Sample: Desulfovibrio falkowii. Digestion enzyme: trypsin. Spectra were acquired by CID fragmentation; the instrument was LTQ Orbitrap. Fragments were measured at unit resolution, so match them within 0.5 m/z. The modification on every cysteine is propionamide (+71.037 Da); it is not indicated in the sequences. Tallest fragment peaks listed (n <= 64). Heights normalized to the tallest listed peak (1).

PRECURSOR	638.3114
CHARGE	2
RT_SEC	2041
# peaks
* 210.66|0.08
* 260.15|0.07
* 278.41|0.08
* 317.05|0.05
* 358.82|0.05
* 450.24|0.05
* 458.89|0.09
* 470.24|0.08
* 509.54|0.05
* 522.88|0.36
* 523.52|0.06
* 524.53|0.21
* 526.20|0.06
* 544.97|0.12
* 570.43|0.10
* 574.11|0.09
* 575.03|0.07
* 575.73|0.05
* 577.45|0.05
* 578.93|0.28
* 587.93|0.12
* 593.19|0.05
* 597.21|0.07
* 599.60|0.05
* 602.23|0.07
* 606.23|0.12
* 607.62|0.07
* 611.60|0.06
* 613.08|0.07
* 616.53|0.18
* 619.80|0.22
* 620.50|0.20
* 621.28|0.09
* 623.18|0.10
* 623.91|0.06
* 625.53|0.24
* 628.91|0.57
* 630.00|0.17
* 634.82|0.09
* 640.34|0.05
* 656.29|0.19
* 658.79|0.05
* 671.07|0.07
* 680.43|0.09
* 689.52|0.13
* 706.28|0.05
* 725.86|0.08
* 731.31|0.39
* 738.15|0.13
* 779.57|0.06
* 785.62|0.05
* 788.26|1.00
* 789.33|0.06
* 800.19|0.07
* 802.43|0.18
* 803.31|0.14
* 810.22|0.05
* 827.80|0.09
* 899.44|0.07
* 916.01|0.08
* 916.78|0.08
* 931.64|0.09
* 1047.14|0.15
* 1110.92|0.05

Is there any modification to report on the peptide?
No reportable modification.

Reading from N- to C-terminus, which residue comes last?
K, that is, lysine.

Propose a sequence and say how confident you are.
EVMQGPGTESLK - strong, 90%

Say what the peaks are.
260.15 → y2
731.31 → y7
788.26 → y8
1047.14 → y10
544.97 → b5
800.19 → b8
470.24 → b4-H2O
671.07 → a7
458.89 → y9++ or y4-NH3
628.91 → p-H2O++
789.33 → y8 13C

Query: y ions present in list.
y2, y7, y8 and y10.